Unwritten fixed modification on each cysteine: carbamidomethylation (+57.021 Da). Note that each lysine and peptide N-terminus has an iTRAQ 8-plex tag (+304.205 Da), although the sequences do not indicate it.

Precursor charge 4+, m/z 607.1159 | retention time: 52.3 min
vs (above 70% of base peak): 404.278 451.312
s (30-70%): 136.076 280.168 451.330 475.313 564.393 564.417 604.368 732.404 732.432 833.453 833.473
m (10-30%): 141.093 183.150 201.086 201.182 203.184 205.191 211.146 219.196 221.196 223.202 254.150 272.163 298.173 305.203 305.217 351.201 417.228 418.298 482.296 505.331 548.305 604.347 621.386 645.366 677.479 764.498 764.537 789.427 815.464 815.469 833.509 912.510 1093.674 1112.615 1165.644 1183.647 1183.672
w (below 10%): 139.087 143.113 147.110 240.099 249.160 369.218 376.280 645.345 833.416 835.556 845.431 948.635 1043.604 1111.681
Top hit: VAEQTPLSALYLASLIK
Match probability: 99%
Chemical formula: C98[13C]14H189N25[15N]2O31 | Share of listed intensity explained: 49% | Bond coverage: 13 of 16 | Source protein: Aldehyde dehydrogenase domain-containing protein (ALDH1B1, A0ABI7WQ65) | Residues: 212-228 | Organism: Felis catus | Neutral mass: 2424.434 Da
Assigned peaks:
136.076 Imm-Y
201.086 int AE
298.173 int PLS
376.280 a1+
404.278 b1+
451.312 y1+
475.313 b2+
482.296 int PLSAL
564.393 y2+
604.368 b3+
677.479 y3+
732.432 b4+
764.498 y4+
815.464 b5-H2O+
833.473 b5+
835.556 y5+
912.510 b6-H2O+
948.635 y6+
1043.604 b7+
1093.674 y7-H2O+
1111.681 y7+
1112.615 b8-H2O+
1183.672 b9-H2O+

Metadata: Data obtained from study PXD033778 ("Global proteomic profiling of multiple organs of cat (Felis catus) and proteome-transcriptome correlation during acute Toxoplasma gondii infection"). Sampled organism(s): Felis catus. Enzyme used for proteolysis: trypsin. The mass spectrometer was TripleTOF 5600.